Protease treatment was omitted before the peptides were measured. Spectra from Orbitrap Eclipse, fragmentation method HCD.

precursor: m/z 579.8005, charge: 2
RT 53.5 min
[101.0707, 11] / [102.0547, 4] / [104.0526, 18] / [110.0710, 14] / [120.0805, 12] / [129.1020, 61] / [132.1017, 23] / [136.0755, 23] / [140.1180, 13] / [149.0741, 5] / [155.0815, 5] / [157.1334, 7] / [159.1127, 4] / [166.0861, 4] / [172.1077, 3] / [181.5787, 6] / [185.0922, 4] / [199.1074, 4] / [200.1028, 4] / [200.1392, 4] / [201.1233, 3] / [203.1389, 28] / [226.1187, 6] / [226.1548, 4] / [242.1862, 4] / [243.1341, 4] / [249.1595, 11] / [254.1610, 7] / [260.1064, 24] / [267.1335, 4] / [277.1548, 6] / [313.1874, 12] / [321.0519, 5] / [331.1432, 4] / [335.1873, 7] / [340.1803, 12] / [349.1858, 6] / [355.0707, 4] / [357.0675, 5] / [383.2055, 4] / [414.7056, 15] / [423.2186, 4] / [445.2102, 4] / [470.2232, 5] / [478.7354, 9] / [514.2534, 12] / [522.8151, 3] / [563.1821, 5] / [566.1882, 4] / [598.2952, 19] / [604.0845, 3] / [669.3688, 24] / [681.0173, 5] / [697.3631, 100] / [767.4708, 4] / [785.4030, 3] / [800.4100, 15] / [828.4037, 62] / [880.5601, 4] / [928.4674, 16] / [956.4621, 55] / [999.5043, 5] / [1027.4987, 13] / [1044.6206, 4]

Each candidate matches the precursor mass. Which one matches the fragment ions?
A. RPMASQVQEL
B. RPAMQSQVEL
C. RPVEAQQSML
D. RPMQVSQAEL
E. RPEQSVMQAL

Option E: RPEQSVMQAL. Count of matched b and y ions: 4 for A, 4 for B, 5 for C, 4 for D and 13 for E.

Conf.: near certain
Ion assignments:
101.0707  imm(Q)
102.0547  imm(E)
104.0526  imm(M)
132.1017  y1
172.1077  int QA-CO
200.1028  int QA
203.1389  y2
254.1610  b2
260.1064  int MQ
313.1874  y3-H2O
331.1432  int MQA
340.1803  b6-H2O^2
349.1858  b6^2
383.2055  b3
414.7056  b7^2
445.2102  y4-NH3
470.2232  b8-NH3^2
478.7354  b8^2
514.2534  b9^2
598.2952  b5
669.3688  a6
697.3631  b6
800.4100  a7
828.4037  b7
928.4674  a8
956.4621  b8
999.5043  a9
1027.4987  b9